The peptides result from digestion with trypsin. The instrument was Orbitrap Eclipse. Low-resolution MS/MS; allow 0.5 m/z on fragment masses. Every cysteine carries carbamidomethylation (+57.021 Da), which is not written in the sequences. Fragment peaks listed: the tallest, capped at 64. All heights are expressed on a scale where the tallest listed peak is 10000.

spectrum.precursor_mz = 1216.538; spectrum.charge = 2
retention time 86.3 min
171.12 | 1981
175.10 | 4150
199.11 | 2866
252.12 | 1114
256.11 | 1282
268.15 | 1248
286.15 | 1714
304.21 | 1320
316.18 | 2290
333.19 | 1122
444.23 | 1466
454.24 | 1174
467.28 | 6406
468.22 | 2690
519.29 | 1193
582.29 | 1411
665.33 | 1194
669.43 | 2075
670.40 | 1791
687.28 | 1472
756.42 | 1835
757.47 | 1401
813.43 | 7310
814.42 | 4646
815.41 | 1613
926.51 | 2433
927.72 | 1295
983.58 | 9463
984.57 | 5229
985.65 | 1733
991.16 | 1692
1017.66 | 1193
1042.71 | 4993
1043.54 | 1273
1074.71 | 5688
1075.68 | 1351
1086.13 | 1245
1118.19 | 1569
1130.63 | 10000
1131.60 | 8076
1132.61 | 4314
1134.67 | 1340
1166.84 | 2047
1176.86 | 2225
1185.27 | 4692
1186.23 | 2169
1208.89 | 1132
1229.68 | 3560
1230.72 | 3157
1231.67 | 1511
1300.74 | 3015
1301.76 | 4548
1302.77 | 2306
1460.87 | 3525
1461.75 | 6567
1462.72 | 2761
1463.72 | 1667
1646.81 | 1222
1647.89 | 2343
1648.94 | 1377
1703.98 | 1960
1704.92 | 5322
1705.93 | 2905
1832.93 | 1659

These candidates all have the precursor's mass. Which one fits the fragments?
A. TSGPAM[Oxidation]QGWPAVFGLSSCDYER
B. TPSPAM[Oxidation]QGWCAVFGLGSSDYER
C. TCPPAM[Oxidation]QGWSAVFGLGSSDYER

B.

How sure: 99%
Marked peaks: 175.10 (y1), 304.21 (y2), 467.28 (y3), 582.29 (y4), 669.43 (y5), 756.42 (y6), 813.43 (y7), 926.51 (y8), 983.58 (y9), 1130.63 (y10), 1229.68 (y11), 1300.74 (y12), 1460.87 (y13), 1646.81 (y14), 1703.98 (y15), 199.11 (b2), 286.15 (b3), 454.24 (b5), 268.15 (b3-H2O), 1832.93 (b18-H2O), 171.12 (a2), 468.22 (y3+i), 814.42 (y7+i), 984.57 (y9+i), 1131.60 (y10+i), 1230.72 (y11+i)